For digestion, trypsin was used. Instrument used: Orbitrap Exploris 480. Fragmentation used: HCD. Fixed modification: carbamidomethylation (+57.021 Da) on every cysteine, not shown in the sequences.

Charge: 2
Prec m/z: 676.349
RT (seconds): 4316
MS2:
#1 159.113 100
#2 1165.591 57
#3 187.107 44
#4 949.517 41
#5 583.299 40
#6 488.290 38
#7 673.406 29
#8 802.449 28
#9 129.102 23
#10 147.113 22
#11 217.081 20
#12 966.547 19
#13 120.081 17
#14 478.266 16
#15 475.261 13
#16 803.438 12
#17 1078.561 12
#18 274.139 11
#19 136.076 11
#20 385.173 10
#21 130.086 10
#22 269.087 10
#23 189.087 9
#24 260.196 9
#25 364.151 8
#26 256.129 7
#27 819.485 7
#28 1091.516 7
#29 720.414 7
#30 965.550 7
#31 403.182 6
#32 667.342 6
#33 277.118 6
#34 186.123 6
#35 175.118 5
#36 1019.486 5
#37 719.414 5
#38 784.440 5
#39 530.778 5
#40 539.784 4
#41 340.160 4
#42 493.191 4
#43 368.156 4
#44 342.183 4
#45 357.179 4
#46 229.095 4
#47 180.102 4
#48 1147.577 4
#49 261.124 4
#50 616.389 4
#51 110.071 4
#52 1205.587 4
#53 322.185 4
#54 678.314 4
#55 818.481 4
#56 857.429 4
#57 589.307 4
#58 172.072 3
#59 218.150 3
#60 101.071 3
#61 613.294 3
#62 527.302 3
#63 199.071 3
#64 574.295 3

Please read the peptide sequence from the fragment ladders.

The precursor ion at m/z 676.349 carries charge 2+, so its neutral mass is 1350.683 Da.

y ions in order from the C-terminus, measured from water plus a proton (19.018):
y1 147.113: +128.095 = K
y2 260.196: +113.083 = L/I
y4 488.290: +228.094 = tentatively D + L/I, or E + V, or M + P, or N + N, order unknown
y5 616.389: +128.099 = K
y6 673.406: +57.017 = G
y7 802.449: +129.043 = E
y8 949.517: +147.068 = F
y9 1078.561: +129.044 = E
y10 1165.591: +87.030 = S
Interval from the last y ion to the full peptide (MH+): 186.10 = tentatively S + V, order unknown

b ions in order from the N-terminus, measured from a proton (1.007):
b2 187.107: +186.100 = tentatively S + V, order unknown
b3 274.139: +87.032 = S
b4 403.182: +129.043 = E
b(n) 1205.587: +802.405 = an unassigned stretch
What remains between the final b ion and the whole peptide (MH+, less water)? 128.09 = K

So far the sequence reads [186.100 Da]SEFEGK[228.094 Da]LK, with masses in place of the unread parts. L is written for L/I.

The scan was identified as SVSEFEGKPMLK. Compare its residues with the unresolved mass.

- SV: calculated 186.100, observed 186.100
- PM: calculated 228.093, observed 228.094
Total: 1350.685 Da calculated, 1350.683 Da from the precursor.

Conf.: 99%
Identified fragments:
120.08  F immonium
129.10  y1-H2O
130.09  y1-NH3
147.11  y1
159.11  a2
186.12  GK internal
187.11  b2
189.09  SE-CO internal
199.07  SE-H2O internal
217.08  SE internal
256.13  b3-H2O
260.20  y2
274.14  b3
277.12  EF internal
342.18  PML internal
364.15  SEF internal
385.17  b4-H2O
403.18  b4
475.26  y8^2+
488.29  y4
493.19  SEFE internal
530.78  y9-H2O^2+
539.78  y9^2+
574.30  y10-H2O^2+
583.30  y10^2+
616.39  y5
667.34  precursor-H2O^2+
673.41  y6
784.44  y7-H2O
802.45  y7
949.52  y8
1078.56  y9
1147.58  y10-H2O
1165.59  y10
1205.59  b11